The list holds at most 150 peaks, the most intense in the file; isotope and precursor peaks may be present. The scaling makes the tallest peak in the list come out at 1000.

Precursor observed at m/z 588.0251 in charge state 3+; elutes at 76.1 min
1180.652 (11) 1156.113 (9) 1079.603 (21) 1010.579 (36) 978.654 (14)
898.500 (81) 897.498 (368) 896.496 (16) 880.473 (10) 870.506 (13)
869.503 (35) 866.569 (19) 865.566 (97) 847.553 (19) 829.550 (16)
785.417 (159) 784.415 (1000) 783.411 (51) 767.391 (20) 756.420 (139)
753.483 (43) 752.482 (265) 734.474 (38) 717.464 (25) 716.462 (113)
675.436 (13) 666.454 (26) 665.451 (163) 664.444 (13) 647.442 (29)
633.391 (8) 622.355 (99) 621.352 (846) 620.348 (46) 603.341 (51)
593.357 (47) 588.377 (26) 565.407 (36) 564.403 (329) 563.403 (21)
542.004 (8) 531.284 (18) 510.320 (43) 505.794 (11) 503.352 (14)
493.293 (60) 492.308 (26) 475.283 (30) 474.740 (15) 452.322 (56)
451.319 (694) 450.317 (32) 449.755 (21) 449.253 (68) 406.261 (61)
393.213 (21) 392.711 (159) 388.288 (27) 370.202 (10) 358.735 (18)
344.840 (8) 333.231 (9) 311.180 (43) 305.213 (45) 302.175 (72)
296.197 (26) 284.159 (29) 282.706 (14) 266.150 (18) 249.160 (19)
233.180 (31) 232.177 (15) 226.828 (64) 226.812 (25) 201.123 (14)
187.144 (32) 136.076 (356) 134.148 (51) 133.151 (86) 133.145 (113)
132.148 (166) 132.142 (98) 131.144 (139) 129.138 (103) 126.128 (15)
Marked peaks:
- 784.415: b4
- 621.352: b3
- 451.319: y1
- 897.498: b5
- 136.076: imm(Y)
- 564.403: y2
- 752.482: y4
- 132.148: reporter ion
- 665.451: y3
- 785.417: b4 iso1
- 756.420: a4
- 131.144: reporter ion
- 133.145: reporter ion
- 129.138: reporter ion
- 622.355: b3 iso1
- 132.142: reporter ion
- 865.566: y5
- 133.151: reporter ion
- 898.500: b5 iso1
- 406.261: b1
- 493.293: b2
- 452.322: y1 iso1
- 603.341: b3-H2O
- 134.148: reporter ion
- 593.357: a3
- 305.213: intact tag
- 753.483: y4 iso1
- 734.474: y4-H2O
- 565.407: y2 iso1
- 1010.579: b6
- 869.503: a5
- 475.283: b2-H2O
- 647.442: y3-H2O
- 666.454: y3 iso1
- 1079.603: b7-H2O
- 767.391: b4-NH3
- 866.569: y5 iso1
- 847.553: y5-H2O
- 126.128: reporter ion
- 978.654: y6
- 282.706: y2(2+)
- 201.123: int(LS)
- 870.506: a5 iso1
- 1180.652: b8-H2O
- 880.473: b5-NH3
- 333.231: y3(2+)
Best hit: (tmtpro)-TSQYLLSTLK(tmtpro)
Confidence: confident, 99%
PTMs: a TMTpro tag on the N-terminus and a TMTpro tag on K10; Monoisotopic mass: 1761.0533 Da; Measured neutral mass: 1761.053 Da

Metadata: Digestion of the proteins employed trypsin. Tandem mass spectra were obtained on Orbitrap Fusion Lumos.